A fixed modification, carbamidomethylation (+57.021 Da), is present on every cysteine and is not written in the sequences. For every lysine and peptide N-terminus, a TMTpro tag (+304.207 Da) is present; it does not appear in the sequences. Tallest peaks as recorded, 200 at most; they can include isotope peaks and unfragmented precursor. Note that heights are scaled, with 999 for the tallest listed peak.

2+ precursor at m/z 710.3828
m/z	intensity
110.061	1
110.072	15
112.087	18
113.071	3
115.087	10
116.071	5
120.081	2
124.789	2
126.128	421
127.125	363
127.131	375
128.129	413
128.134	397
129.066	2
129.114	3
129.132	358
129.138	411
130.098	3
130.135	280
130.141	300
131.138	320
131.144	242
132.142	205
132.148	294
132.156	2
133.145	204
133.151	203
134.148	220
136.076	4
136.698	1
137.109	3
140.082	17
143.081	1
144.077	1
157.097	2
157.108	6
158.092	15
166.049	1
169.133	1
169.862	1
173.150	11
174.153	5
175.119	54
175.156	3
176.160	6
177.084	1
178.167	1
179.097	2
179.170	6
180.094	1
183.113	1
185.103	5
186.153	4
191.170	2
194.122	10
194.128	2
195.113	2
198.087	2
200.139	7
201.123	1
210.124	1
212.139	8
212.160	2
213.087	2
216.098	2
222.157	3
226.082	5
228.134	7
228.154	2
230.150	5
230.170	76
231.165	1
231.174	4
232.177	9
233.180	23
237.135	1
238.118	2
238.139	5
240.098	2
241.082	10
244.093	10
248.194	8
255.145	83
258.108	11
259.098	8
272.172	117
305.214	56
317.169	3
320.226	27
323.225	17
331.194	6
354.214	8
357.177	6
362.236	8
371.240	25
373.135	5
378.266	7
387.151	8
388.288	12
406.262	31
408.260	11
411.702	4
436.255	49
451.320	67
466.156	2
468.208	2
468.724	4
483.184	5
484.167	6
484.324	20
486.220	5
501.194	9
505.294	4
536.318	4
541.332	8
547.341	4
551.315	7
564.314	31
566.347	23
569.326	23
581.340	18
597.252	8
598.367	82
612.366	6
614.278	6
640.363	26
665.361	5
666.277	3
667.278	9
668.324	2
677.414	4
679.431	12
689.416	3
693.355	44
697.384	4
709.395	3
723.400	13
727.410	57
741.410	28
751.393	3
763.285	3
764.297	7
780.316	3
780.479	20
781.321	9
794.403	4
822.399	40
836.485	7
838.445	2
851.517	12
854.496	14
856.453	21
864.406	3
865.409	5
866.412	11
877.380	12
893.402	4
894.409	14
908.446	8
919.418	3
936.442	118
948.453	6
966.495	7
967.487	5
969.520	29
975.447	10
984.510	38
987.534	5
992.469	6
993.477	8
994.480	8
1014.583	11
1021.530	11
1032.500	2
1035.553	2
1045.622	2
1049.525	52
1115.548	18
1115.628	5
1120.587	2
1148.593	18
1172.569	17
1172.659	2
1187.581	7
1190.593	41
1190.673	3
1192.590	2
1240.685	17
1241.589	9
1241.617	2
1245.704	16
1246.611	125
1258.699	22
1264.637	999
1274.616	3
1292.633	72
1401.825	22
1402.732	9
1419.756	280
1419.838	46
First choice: MQEENIVPR
Confidence: very high
Mods: only the fixed ones | Molecular formula: C54[13C]7H103N15[15N]2O19S | Calculated mass: 1418.7512 Da | Matched intensity: 73% | Cleavages seen: 8 of 8 | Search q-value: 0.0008 | Protein match: Leucine-rich PPR motif-containing protein, mitochondrial (LRPPRC, A0A9F2NB06) | Protein positions: 963-971 | Protein's organism: Python bivittatus
Peaks accounted for: 112.087 imm(R-NH3) | 126.128 reporter | 127.125 reporter | 127.131 reporter | 128.129 reporter | 128.134 reporter | 129.114 imm(R) | 129.132 reporter | 129.138 reporter | 130.135 reporter | 130.141 reporter | 131.138 reporter | 131.144 reporter | 132.142 reporter | 132.148 reporter | 133.145 reporter | 133.151 reporter | 134.148 reporter | 157.108 y1-H2O | 158.092 y1-NH3 | 175.119 y1 | 255.145 y2-NH3 | 272.172 y2 | 305.214 tag ion | 354.214 y3-NH3 | 357.177 int ENI | 371.240 y3 | 373.135 int EEN | 387.151 int QEE | 408.260 a1 | 436.255 b1 | 484.324 y4 | 486.220 int EENI | 501.194 int QEEN | 536.318 a2 | 564.314 b2 | 581.340 y5-NH3 | 598.367 y5 | 665.361 a3 | 693.355 b3 | 727.410 y6 | 794.403 a4 | 822.399 b4 | 838.445 y7-H2O | 856.453 y7 | 908.446 a5 | 919.418 b5-NH3 | 936.442 b5 | 966.495 y8-H2O | 967.487 y8-NH3 | 984.510 y8 | 1021.530 a6 | 1032.500 b6-NH3 | 1049.525 b6 | 1120.587 a7 | 1148.593 b7 | 1419.756 prec

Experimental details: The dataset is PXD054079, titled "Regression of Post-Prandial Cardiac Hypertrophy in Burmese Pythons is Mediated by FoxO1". The biological source of the sample is Python bivittatus. Recorded for this sample: material: heart ventricle tissue; mixed: pooled feeding timepoints (TMT multiplex). Digest: trypsin. These spectra were measured on Q Exactive HF-X. Fragment m/z values are singly charged equivalents where a charge could be assigned, and as recorded otherwise.